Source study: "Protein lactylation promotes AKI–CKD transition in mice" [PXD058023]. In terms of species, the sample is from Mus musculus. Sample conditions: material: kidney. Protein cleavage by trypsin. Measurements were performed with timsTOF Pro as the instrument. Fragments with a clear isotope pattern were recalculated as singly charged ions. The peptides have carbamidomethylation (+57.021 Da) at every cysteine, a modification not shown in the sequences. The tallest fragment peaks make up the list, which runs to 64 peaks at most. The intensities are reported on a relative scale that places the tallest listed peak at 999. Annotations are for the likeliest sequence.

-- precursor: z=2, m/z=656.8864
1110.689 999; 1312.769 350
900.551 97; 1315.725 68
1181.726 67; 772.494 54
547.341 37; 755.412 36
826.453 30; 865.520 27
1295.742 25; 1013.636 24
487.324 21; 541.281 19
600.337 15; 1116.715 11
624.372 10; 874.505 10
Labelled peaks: [(1110.689, "y9"), (1312.769, "prec"), (900.551, "y7"), (1181.726, "y10"), (772.494, "y6"), (755.412, "b6"), (826.453, "b7"), (1013.636, "y8"), (487.324, "y4"), (541.281, "b5"), (624.372, "internal-PLQK(hib)A")]
Ranking:
1) MAPLQK(hib)AQIVK (90%)
Mods: hydroxyisobutyrylation on K6
Elemental formula: C59H105N15O16S
Residues the ladder does not order: Q8-K11